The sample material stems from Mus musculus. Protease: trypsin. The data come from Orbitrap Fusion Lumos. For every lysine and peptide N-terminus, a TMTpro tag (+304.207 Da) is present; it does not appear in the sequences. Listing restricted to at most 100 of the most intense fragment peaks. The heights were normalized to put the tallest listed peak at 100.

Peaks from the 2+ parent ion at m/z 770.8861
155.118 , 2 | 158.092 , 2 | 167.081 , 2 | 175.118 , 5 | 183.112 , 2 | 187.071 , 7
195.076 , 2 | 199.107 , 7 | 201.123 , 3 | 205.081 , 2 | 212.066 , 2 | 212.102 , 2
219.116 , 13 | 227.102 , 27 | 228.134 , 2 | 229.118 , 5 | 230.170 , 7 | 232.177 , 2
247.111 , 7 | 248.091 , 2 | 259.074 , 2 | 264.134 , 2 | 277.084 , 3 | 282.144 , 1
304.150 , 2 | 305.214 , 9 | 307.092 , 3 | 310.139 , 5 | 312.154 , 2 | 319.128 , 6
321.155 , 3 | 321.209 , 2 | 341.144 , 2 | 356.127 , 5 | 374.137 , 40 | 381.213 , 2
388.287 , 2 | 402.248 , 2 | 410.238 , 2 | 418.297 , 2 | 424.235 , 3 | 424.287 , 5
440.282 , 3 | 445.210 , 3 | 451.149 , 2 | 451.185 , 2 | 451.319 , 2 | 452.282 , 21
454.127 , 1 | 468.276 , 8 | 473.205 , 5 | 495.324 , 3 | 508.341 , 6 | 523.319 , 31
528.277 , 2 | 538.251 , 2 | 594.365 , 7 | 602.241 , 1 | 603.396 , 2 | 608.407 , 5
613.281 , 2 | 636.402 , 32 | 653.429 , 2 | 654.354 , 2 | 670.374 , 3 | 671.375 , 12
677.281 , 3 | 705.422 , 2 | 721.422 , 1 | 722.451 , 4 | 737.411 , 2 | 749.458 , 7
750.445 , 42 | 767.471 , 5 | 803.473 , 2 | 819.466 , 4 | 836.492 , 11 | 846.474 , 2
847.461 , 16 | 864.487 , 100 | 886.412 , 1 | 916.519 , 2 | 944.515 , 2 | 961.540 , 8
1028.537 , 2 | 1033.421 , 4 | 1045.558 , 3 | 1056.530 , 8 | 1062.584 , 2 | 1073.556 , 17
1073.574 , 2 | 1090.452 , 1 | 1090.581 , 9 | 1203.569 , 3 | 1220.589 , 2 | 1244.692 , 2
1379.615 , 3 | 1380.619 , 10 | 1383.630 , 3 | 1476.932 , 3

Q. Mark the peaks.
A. 205.081 (y2), 304.150 (y3), 451.185 (y4), 677.281 (y6), 452.282 (b1), 523.319 (b2), 636.402 (b3), 750.445 (b4), 864.487 (b5), 961.540 (b6), 1090.581 (b7), 187.071 (y2-18), 613.281 (y6-64), 846.474 (b5-18), 847.461 (b5-17), 944.515 (b6-17), 1073.556 (b7-17), 1220.589 (b8-17), 424.287 (a1), 495.324 (a2), 608.407 (a3), 722.451 (a4), 836.492 (a5), 1062.584 (a7), 199.107 (PE-28 internal), 201.123 (VE-28 internal), 212.102 (NP internal), 219.116 (M[+15.9949]V-28 internal), 227.102 (PE internal), 228.134 (LN internal), 229.118 (VE internal), 247.111 (M[+15.9949]V internal), 259.074 (EM[+15.9949]-18 internal), 277.084 (EM[+15.9949] internal), 341.144 (NPE internal), 356.127 (PEM[+15.9949]-18 internal), 374.137 (PEM[+15.9949] internal), 473.205 (PEM[+15.9949]V internal), 305.214 (whole tag)

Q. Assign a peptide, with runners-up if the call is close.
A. FALNNPEM[+15.9949]VEG (99%)